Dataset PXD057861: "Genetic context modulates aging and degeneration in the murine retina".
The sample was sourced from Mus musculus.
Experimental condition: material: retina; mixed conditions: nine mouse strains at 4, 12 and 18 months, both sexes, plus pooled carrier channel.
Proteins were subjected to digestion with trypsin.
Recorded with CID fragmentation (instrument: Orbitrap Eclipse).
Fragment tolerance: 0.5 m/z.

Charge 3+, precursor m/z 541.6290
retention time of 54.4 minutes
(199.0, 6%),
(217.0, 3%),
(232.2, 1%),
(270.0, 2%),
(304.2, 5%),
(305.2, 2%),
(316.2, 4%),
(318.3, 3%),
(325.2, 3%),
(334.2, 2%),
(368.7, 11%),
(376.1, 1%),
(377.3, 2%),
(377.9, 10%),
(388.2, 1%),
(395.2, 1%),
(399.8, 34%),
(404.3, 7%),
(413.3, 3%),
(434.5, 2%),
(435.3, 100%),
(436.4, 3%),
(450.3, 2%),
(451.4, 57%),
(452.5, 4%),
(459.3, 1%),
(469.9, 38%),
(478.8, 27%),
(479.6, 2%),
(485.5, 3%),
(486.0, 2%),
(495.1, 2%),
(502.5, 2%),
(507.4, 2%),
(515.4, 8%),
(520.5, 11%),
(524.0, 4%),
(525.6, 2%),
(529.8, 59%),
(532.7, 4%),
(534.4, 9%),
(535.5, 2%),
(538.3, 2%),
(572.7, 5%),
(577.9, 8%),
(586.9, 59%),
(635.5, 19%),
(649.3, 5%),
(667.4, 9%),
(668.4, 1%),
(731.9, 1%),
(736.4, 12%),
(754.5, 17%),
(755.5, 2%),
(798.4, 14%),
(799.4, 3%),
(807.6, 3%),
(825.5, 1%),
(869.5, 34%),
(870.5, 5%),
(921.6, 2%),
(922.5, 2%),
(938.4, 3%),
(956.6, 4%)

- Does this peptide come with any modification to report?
  Yes. Modification(s): a TMTpro tag on the N-terminus and a TMTpro tag on K9.

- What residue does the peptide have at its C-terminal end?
  Lysine, written K.

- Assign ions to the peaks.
  y_3²⁺: 334.2
y_4-H2O²⁺: 368.7
y_4²⁺: 377.9
b_4²⁺: 399.8
y_5-H2O²⁺: 404.3
y_5²⁺: 413.3
b_5²⁺: 435.3
y_1: 451.4
y_1 iso1: 452.5
b_6-H2O²⁺: 469.9
b_6²⁺: 478.8
y_2-H2O: 520.5
b_7-H2O²⁺: 534.4
b_8-H2O²⁺: 577.9
b_8²⁺: 586.9
b_3: 635.5
y_3: 667.4
y_3 iso1: 668.4
y_4-H2O: 736.4
y_4: 754.5
y_4 iso1: 755.5
b_4: 798.4
b_4 iso1: 799.4
y_5: 825.5
b_5: 869.5
b_5 iso1: 870.5
b_6: 956.6

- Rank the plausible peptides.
  (+304.21)-AMQYASESK(+304.21)
Probability: 99%

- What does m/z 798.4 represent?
  For m/z 798.4, the assignment is b_4: the first 4 residues (AMQY), charge 1+.

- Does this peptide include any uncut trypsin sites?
  None were missed.

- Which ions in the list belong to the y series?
  y1, y3, y4 and y5.

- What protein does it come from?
  Clathrin heavy chain 1 (Cltc, Q68FD5), residues 1537 to 1545 (shared; other genes: 1).